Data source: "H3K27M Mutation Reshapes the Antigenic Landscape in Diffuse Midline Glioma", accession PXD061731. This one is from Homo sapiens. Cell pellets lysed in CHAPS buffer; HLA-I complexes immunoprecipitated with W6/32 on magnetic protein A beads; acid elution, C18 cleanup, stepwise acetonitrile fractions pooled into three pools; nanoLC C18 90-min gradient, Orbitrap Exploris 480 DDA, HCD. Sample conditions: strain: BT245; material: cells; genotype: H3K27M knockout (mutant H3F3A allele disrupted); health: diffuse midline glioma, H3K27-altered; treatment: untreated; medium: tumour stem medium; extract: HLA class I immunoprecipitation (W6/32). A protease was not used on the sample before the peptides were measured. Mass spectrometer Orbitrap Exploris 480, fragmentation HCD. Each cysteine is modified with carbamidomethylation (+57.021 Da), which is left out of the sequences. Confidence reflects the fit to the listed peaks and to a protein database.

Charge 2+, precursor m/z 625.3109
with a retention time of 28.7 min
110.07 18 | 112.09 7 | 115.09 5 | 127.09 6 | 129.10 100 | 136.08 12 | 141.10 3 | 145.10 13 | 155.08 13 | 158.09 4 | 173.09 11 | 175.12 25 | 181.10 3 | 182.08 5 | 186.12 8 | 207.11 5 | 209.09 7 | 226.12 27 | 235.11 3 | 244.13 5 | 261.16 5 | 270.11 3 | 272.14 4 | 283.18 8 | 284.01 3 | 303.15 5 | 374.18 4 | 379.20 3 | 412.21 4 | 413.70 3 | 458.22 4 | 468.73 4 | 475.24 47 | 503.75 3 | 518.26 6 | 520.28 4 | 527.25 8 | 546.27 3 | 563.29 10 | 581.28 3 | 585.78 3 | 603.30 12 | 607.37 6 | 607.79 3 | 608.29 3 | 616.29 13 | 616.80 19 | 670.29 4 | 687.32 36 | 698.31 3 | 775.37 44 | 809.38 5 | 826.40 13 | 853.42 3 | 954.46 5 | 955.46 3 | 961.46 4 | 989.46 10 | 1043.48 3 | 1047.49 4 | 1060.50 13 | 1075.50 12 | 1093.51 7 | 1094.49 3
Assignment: ATAYRPDWNR, probability 0.99
Bond coverage: 6 of 9; Protein: Selenoprotein M (SELENOM, Q8WWX9); Measured neutral mass: 1248.607 Da; Stretches of unproven order: A1-T2, Y4-R5, P6-D7
Interpreted peaks:
112.09 → imm. R-NH3
136.08 → imm. Y
145.10 → a2
155.08 → b2-H2O
158.09 → y1-NH3
173.09 → b2
175.12 → y1
207.11 → int(AY-CO)
226.12 → b3-H2O
235.11 → int(AY)
244.13 → b3
272.14 → y2-NH3
413.70 → y6-NH3++
458.22 → y3-NH3
475.24 → y3
503.75 → y7++
546.27 → b5-NH3
563.29 → b5
581.28 → y9-NH3++
616.80 → precursor-NH3++
670.29 → y5-NH3
687.32 → y5
775.37 → b7
826.40 → y6-NH3
961.46 → b8
989.46 → y7-NH3
1060.50 → y8-NH3
1075.50 → b9